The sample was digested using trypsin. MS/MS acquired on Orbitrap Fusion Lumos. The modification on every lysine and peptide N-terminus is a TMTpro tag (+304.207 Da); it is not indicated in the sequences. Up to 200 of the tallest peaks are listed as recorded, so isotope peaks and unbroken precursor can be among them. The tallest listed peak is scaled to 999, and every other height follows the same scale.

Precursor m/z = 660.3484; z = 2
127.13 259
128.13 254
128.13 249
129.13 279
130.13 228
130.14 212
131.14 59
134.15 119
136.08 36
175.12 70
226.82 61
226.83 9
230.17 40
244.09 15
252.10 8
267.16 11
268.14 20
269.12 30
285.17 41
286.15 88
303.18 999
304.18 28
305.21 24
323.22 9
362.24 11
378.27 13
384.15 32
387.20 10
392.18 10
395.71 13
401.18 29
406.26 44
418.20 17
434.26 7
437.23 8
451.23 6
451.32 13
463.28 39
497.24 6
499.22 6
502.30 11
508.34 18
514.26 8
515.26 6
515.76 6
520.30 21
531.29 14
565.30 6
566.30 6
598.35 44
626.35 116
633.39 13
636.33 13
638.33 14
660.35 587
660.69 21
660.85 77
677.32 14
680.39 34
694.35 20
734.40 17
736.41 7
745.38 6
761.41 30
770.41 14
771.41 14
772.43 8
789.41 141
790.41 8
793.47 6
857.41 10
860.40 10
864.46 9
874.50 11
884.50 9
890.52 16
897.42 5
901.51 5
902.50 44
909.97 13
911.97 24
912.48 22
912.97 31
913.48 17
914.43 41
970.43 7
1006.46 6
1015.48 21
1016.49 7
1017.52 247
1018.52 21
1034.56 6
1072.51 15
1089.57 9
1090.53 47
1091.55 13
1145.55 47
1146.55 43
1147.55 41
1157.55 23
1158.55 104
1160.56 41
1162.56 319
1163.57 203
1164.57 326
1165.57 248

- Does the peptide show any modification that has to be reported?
  None to report.

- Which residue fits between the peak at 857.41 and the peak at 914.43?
  The gap equals 57.02 and corresponds to glycine (G), which has a residue mass of 57.02.

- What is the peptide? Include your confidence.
  TGYYLDQR
Posterior probability: 0.99

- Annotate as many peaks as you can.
  175.12 y1
303.18 y2
418.20 y3
531.29 y4
694.35 y5
857.41 y6
914.43 y7
406.26 b1
463.28 b2
626.35 b3
789.41 b4
902.50 b5
1017.52 b6
285.17 y2-18
286.15 y2-17
401.18 y3-17
514.26 y4-17
677.32 y5-17
378.27 a1
598.35 a3
761.41 a4
874.50 a5
660.35 precursor(2+)
244.09 int. DQ
384.15 int. GYY
392.18 int. YLD
497.24 int. GYYL
136.08 imm. Y
305.21 intact tag
127.13 reporter ion
128.13 reporter ion
128.13 reporter ion
129.13 reporter ion
130.13 reporter ion
130.14 reporter ion
131.14 reporter ion
134.15 reporter ion
304.18 y2 13C
660.85 precursor(2+) 13C
790.41 b4 13C
1018.52 b6 13C